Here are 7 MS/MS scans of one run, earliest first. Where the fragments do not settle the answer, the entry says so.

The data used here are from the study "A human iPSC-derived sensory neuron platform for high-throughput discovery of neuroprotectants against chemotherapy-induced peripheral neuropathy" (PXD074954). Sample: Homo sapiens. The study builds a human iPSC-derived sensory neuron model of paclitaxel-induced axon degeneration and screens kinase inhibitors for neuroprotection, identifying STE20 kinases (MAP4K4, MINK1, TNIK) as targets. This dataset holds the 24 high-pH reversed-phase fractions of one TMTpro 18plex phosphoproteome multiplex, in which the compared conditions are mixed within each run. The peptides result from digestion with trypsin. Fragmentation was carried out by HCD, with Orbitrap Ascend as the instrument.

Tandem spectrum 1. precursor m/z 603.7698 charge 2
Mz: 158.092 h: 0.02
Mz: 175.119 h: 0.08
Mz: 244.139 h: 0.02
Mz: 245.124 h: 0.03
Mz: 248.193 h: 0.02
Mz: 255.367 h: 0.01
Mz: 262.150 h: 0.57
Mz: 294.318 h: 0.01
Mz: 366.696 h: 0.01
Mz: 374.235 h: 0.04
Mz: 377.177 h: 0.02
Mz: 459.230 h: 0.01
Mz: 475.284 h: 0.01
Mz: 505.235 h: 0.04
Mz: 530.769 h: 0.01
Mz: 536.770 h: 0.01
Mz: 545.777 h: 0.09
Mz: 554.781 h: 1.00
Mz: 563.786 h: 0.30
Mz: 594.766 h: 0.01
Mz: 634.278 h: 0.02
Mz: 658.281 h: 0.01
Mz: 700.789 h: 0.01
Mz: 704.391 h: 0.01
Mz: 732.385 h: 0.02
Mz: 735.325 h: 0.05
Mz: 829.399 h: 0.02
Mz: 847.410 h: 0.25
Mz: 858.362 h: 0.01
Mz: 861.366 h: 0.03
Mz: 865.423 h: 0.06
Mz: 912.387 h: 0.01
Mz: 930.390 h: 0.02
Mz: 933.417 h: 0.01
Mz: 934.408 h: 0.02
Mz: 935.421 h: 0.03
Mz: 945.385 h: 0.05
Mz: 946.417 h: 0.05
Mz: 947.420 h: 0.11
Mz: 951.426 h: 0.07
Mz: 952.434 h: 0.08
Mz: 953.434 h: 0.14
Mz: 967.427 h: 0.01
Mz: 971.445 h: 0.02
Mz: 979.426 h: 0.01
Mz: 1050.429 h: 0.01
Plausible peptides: {"(+304.21)-S(+79.97)TEQDSR": "98%"}
Theoretical neutral mass: 1205.5250 Da
Bonds covered: 6 of 6
Stretches of unproven order: none
Annotation:
m/z 158.092: y1-NH3
m/z 175.119: y1
m/z 244.139: y2-H2O
m/z 245.124: y2-NH3
m/z 262.150: y2
m/z 377.177: y3
m/z 475.284: b2-H3PO4
m/z 505.235: y4
m/z 554.781: p-H3PO4++
m/z 594.766: p-H2O++
m/z 634.278: y5
m/z 732.385: b4-H3PO4
m/z 735.325: y6
m/z 847.410: b5-H3PO4
m/z 945.385: b5

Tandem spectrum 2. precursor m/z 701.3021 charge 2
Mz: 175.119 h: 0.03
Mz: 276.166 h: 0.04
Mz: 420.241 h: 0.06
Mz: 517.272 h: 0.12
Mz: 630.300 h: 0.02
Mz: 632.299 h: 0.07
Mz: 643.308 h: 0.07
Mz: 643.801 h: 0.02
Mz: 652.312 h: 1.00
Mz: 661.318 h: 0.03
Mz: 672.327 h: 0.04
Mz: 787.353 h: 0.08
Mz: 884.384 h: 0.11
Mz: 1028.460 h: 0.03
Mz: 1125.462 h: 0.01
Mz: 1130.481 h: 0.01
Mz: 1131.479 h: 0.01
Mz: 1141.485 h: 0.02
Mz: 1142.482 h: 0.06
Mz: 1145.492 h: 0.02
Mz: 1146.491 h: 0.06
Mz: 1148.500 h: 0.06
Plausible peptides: {"(+304.21)-DHDDTAS(+79.97)TR": "75%", "(+304.21)-DHDDT(+79.97)ASTR": "25%"}
Positional isomers that this scan does not fully resolve.
Annotation, taking the likeliest candidate:
m/z 175.119: y1
m/z 276.166: y2
m/z 420.241: b1
m/z 517.272: y5-H3PO4
m/z 632.299: y6-H3PO4
m/z 652.312: p-H3PO4++
m/z 672.327: b3
m/z 787.353: b4
m/z 884.384: y8-H3PO4
m/z 1028.460: b7-H3PO4

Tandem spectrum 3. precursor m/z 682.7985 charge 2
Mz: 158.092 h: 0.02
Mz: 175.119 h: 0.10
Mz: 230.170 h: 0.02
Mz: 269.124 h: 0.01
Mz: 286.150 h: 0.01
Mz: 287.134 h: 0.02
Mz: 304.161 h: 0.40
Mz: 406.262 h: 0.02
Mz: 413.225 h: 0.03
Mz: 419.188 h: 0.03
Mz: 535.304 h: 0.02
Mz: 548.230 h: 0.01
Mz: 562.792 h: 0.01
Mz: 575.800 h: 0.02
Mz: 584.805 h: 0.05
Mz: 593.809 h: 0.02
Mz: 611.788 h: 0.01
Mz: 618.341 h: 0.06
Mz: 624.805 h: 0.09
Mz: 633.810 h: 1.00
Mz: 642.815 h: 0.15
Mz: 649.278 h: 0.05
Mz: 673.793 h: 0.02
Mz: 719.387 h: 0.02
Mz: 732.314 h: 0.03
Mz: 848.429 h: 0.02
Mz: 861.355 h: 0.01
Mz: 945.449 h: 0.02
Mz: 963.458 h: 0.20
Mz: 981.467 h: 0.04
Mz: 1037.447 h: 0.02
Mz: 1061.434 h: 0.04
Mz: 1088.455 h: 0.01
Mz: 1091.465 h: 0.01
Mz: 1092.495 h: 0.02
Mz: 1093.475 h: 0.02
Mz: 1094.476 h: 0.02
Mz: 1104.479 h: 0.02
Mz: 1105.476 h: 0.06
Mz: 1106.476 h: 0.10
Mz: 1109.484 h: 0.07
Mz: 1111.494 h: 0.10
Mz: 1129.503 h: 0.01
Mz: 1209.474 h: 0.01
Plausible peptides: {"(+304.21)-TET(+79.97)TEDER": "98%"}
Theoretical neutral mass: 1363.5829 Da
Bonds covered: 7 of 7
Stretches of unproven order: none
Annotation:
m/z 158.092: y1-NH3
m/z 175.119: y1
m/z 286.150: y2-H2O
m/z 287.134: y2-NH3
m/z 304.161: y2
m/z 406.262: b1
m/z 419.188: y3
m/z 535.304: b2
m/z 548.230: y4
m/z 618.341: b3-H3PO4
m/z 633.810: p-H3PO4++
m/z 649.278: y5
m/z 673.793: p-H2O++
m/z 719.387: b4-H3PO4
m/z 732.314: y6-H3PO4
m/z 848.429: b5-H3PO4
m/z 861.355: y7-H3PO4
m/z 963.458: b6-H3PO4
m/z 1061.434: b6
m/z 1092.495: b7-H3PO4

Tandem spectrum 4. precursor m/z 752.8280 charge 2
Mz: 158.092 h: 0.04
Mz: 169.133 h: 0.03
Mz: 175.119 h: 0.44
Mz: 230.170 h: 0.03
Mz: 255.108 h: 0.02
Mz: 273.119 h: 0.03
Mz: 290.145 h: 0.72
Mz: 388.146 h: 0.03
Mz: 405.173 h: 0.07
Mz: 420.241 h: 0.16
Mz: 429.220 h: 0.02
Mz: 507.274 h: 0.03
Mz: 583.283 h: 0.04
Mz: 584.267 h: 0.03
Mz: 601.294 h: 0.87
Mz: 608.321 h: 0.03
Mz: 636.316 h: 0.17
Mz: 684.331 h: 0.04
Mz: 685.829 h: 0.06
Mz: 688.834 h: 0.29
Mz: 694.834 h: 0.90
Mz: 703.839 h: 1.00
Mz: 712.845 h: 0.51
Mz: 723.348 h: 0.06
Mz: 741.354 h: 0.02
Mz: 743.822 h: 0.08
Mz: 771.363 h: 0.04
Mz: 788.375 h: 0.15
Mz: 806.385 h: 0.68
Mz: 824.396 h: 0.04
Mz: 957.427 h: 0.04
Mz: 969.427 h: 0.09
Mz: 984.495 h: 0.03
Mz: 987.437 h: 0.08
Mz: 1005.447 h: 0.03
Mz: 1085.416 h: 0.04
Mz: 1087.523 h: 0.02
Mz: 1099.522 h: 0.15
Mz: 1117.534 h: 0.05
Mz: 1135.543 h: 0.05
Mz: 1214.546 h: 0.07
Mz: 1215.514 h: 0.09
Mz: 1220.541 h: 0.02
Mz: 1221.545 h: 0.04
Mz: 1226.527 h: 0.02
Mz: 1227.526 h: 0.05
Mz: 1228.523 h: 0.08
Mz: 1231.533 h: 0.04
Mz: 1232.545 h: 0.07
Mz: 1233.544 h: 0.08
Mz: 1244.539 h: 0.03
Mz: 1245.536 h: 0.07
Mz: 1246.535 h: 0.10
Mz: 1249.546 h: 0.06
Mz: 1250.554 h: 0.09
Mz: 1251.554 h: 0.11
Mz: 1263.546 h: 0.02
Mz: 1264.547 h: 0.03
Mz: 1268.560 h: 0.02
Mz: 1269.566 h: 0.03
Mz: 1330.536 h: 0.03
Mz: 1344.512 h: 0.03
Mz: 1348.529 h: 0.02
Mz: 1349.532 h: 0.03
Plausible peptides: {"(+304.21)-DSEST(+79.97)PVDDR": "99%"}
Theoretical neutral mass: 1503.6415 Da
Bonds covered: 8 of 9
Stretches of unproven order: P6-V7
Annotation:
m/z 158.092: y1-NH3
m/z 175.119: y1
m/z 273.119: y2-NH3
m/z 290.145: y2
m/z 388.146: y3-NH3
m/z 405.173: y3
m/z 420.241: b1
m/z 507.274: b2
m/z 583.283: y5-H2O
m/z 584.267: y5-NH3
m/z 601.294: y5
m/z 608.321: a3
m/z 636.316: b3
m/z 684.331: y6-H3PO4
m/z 703.839: p-H3PO4++
m/z 723.348: b4
m/z 743.822: p-H2O++
m/z 771.363: y7-H3PO4
m/z 806.385: b5-H3PO4
m/z 987.437: y9-H3PO4
m/z 1085.416: y9
m/z 1117.534: b8-H3PO4
m/z 1215.514: b8
m/z 1330.536: b9

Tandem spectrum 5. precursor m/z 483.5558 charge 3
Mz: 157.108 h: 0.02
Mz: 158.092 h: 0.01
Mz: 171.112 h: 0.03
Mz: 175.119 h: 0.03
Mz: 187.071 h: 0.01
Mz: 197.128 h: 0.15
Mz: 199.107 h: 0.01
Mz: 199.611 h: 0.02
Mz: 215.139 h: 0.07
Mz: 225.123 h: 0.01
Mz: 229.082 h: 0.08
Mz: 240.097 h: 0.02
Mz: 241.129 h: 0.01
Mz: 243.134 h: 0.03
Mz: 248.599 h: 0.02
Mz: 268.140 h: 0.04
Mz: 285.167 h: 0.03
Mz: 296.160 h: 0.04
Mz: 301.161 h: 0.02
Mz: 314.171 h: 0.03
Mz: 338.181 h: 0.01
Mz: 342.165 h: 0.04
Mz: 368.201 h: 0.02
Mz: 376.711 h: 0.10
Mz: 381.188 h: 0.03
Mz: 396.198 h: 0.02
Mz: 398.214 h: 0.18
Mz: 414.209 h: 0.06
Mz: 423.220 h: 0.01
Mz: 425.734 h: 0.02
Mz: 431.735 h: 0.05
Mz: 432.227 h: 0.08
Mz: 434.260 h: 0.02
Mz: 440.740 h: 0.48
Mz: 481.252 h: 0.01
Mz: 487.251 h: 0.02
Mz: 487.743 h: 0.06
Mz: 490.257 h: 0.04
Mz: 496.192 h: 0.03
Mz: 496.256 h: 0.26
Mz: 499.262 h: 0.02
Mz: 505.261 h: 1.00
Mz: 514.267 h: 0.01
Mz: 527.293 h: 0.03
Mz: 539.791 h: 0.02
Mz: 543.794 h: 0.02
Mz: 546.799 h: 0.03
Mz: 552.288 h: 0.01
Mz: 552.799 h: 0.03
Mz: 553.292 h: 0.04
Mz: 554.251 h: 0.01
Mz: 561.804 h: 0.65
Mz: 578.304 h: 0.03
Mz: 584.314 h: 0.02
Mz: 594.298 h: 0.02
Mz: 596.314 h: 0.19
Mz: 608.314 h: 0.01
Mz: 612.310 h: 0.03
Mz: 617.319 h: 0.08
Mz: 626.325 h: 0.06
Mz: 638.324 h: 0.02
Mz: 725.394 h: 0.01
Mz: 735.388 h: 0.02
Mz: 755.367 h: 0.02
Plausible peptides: {"(+42.01)-GEIEQRPTPGS(+79.97)R": "99%"}
Theoretical neutral mass: 1447.6457 Da
Bonds covered: 5 of 11
Stretches of unproven order: G1-E2, E4-R6, P7-T8, P9-S11
Annotation:
m/z 157.108: y1-H2O
m/z 158.092: y1-NH3
m/z 171.112: internal PT-CO
m/z 175.119: y1
m/z 199.107: internal PT
m/z 199.611: y4-H3PO4++
m/z 215.139: internal EI-CO
m/z 225.123: internal EI-H2O
m/z 229.082: b2
m/z 243.134: internal EI
m/z 248.599: y4++
m/z 285.167: internal QR
m/z 296.160: internal PTP
m/z 301.161: y3-H3PO4
m/z 314.171: a3
m/z 342.165: b3
m/z 376.711: y7-H3PO4++
m/z 396.198: internal EQR-H2O
m/z 398.214: y4-H3PO4
m/z 414.209: internal EQR
m/z 440.740: y8-H3PO4++
m/z 496.192: y4
m/z 499.262: y5-H3PO4
m/z 505.261: y9-H3PO4++
m/z 527.293: internal IEQR
m/z 554.251: y9++
m/z 561.804: y10-H3PO4++
m/z 596.314: y6-H3PO4
m/z 626.325: y11-H3PO4++
m/z 755.367: b6

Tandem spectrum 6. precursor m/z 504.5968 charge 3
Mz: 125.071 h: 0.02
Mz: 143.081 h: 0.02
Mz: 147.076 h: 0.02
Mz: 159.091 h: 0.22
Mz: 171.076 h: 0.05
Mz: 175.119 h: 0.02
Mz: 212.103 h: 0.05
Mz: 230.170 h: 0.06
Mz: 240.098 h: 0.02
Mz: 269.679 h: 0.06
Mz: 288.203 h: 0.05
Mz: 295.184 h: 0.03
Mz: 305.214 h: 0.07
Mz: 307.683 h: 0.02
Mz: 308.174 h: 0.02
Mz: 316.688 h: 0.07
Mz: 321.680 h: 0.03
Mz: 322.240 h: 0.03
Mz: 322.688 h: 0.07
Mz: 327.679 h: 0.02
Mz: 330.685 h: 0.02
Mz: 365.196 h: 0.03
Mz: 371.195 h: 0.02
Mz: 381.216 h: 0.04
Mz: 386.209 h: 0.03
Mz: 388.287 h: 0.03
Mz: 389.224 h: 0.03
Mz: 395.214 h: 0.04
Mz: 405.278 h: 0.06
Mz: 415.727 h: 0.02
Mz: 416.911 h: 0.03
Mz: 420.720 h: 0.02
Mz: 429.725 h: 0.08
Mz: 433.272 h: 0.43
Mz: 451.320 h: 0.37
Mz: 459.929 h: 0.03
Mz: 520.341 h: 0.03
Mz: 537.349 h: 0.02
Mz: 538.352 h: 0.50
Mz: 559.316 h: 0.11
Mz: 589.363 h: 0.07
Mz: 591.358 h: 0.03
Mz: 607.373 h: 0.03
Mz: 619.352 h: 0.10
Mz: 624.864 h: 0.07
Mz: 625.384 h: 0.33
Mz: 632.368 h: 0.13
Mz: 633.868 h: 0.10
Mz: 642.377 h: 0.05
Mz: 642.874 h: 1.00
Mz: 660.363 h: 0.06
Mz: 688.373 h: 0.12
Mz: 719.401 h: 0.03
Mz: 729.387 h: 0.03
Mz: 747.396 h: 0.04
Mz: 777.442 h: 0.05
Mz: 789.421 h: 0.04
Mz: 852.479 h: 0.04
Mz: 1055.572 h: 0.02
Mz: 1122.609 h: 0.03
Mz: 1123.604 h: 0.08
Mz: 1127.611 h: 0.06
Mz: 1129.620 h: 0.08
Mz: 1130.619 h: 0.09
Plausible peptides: {"(+304.21)-QWS(+79.97)TSSK(+304.21)": "90%", "(+304.21)-QWST(+79.97)SSK(+304.21)": "10%"}
Positional isomers that this scan does not fully resolve.
Theoretical neutral mass: 1510.7678 Da
Bonds covered: 5 of 6
Stretches of unproven order: S3-T4
Annotation, taking the likeliest candidate:
m/z 159.091: imm. W
m/z 269.679: y2++
m/z 305.214: cleaved tag
m/z 405.278: a1
m/z 433.272: b1
m/z 451.320: y1
m/z 520.341: y2-H2O
m/z 538.352: y2
m/z 591.358: a2
m/z 607.373: y3-H2O
m/z 619.352: b2
m/z 625.384: y3
m/z 688.373: b3-H3PO4
m/z 789.421: b4-H3PO4

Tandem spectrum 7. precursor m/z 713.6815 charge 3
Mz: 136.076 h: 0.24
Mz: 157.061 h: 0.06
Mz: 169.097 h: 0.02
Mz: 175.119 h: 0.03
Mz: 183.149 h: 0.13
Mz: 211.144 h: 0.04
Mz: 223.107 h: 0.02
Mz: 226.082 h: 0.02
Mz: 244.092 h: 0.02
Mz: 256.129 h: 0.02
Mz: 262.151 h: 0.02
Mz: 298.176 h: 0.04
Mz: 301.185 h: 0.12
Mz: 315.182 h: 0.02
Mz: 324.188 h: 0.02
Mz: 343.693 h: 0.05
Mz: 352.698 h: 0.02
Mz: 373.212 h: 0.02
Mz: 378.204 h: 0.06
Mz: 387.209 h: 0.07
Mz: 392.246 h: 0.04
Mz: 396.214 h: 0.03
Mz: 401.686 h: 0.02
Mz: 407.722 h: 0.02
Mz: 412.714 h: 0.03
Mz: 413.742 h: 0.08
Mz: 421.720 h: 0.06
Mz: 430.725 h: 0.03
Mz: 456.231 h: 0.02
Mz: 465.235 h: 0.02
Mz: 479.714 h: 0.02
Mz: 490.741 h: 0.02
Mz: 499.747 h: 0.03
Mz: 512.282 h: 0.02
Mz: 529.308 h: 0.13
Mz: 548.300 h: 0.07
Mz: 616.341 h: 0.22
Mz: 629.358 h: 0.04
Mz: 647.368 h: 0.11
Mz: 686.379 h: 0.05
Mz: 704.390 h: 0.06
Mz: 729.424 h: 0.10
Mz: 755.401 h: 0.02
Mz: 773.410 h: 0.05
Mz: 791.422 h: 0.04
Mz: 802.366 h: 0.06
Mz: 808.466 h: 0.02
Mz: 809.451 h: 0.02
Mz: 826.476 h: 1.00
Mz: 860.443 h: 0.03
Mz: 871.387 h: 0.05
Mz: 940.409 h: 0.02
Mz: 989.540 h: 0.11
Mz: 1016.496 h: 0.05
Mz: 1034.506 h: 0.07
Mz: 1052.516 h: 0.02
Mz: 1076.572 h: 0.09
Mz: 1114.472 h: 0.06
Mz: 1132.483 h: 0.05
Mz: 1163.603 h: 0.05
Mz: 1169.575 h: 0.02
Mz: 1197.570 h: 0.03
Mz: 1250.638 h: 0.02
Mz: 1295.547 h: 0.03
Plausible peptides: {"(+304.21)-SSS(+79.97)VGSSSSYPISPAVSR": "55%", "(+304.21)-SS(+79.97)SVGSSSSYPISPAVSR": "40%"}
Positional isomers that this scan does not fully resolve.
Annotation, taking the likeliest candidate:
m/z 136.076: imm. Y
m/z 169.097: internal PA
m/z 175.119: y1
m/z 183.149: internal PI-CO
m/z 211.144: internal PI
m/z 256.129: internal SPA
m/z 262.151: y2
m/z 298.176: internal PIS
m/z 392.246: b1
m/z 413.742: y8++
m/z 512.282: y5-NH3
m/z 529.308: y5
m/z 548.300: b3-H3PO4
m/z 616.341: y6
m/z 647.368: b4-H3PO4
m/z 704.390: b5-H3PO4
m/z 729.424: y7
m/z 791.422: b6-H3PO4
m/z 802.366: b5
m/z 808.466: y8-H2O
m/z 809.451: y8-NH3
m/z 826.476: y8
m/z 871.387: b6-H2O
m/z 989.540: y9
m/z 1052.516: b9-H3PO4
m/z 1076.572: y10
m/z 1132.483: b9-H2O
m/z 1163.603: y11
m/z 1250.638: y12
m/z 1295.547: b10-H2O